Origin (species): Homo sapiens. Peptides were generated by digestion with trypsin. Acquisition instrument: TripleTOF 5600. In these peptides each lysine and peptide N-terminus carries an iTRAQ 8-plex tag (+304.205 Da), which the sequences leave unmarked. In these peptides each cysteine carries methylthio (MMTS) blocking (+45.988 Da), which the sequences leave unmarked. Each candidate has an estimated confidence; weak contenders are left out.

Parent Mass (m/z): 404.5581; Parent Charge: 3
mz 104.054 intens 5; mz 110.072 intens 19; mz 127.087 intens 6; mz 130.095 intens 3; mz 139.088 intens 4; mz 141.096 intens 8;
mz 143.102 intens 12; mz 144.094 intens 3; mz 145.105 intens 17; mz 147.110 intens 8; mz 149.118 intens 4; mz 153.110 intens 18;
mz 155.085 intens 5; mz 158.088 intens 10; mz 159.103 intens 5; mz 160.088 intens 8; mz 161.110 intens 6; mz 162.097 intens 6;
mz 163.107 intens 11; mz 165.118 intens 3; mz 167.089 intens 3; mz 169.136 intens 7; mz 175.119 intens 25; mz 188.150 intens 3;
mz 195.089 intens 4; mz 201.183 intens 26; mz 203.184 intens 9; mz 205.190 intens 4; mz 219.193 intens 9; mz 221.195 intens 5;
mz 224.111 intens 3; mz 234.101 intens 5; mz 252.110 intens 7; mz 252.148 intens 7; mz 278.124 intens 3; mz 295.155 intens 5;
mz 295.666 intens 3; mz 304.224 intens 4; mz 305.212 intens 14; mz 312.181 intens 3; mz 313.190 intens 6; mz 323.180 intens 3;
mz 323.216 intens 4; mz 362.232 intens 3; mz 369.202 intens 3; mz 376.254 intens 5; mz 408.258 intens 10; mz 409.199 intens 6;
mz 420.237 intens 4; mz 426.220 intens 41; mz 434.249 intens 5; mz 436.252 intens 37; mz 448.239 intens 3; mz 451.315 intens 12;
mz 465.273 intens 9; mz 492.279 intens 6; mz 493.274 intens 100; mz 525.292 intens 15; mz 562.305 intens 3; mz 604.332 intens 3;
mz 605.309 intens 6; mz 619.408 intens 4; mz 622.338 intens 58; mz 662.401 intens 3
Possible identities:
* MGPPVGGHR (very strong)
PTMs: only the fixed ones; Monoisotopic mass: 1210.6548 Da; Precursor mass error: -1.9 ppm; Intensity explained: 56%; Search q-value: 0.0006
Matched peaks: 104.054: imm. M, 110.072: imm. H, 175.119: y1, 195.089: int. GH, 252.110: int. GGH, 295.155: y2-NH3, 305.212: tag ion, 312.181: y2, 369.202: y3, 408.258: a1, 409.199: y4-NH3, 426.220: y4, 436.252: b1, 465.273: a2, 493.274: b2, 525.292: y5, 605.309: y6-NH3, 622.338: y6